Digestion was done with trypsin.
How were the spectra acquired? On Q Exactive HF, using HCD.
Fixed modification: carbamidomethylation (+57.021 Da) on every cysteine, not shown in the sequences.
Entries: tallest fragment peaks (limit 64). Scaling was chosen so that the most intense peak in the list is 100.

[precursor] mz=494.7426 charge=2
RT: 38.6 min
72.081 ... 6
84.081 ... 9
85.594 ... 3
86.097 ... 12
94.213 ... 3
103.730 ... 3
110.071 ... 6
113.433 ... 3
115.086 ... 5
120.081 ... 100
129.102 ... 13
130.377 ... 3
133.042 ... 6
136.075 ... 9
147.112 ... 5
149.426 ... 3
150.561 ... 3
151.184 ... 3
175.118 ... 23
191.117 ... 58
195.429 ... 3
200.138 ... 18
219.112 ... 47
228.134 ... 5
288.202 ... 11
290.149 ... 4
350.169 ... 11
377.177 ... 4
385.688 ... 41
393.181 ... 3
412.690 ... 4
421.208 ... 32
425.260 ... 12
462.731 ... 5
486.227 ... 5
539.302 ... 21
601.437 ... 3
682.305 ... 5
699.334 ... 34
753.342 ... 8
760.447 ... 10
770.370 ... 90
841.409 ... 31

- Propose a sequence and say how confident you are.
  {"FAACNHLR": "99%"}

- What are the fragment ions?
  120.081 imm(F)
770.370 y6
191.117 a2
219.112 b2
385.688 y6 2+
699.334 y5
421.208 y7 2+
841.409 y7
175.118 y1
539.302 y4
425.260 y3
86.097 imm(L/I)
350.169 y5 2+
288.202 y2
753.342 y6-NH3
110.071 imm(H)
133.042 imm(C(cam))
486.227 parent-NH3 2+
682.305 y5-NH3
377.177 y6-NH3 2+
412.690 y7-NH3 2+
290.149 b3

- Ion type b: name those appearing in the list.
  b2 and b3.

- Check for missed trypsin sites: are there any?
  Missed sites: 0.